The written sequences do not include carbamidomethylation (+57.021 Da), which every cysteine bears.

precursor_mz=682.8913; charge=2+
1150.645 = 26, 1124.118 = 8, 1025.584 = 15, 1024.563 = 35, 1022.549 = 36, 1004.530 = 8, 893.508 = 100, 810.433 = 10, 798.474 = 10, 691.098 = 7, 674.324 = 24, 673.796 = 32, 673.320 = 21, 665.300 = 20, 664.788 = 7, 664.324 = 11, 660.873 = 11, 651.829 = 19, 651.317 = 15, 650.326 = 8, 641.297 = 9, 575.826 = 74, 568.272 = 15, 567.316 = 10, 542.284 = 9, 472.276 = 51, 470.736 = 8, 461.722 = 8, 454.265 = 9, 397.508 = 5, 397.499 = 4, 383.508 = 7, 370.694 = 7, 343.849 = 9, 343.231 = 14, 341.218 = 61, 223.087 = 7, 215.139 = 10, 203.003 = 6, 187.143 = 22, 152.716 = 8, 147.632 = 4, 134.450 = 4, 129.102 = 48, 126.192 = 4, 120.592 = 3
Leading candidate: TIKEPTKPEPPK (90%)
Monoisotopic mass: 1363.7711 Da
Precursor mass error: -2.2 ppm
Order not shown by the fragments: T1-I2, P5-K7, P8-E9, P10-K12
Fragment matches: 341.218 y3 | 567.316 y5 | 893.508 y8 | 1022.549 y9 | 1150.645 y10 | 575.826 y10++ | 215.139 b2 | 343.231 b3 | 472.276 b4 | 798.474 b7 | 1024.563 b9 | 129.102 y1-H2O | 1004.530 y9-H2O | 454.265 b4-H2O | 187.143 a2

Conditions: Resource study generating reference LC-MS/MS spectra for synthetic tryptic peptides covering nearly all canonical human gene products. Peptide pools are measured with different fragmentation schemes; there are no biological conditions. Conditions of this sample: run type: standard. Fragmentation by HCD. Material: synthetic peptides.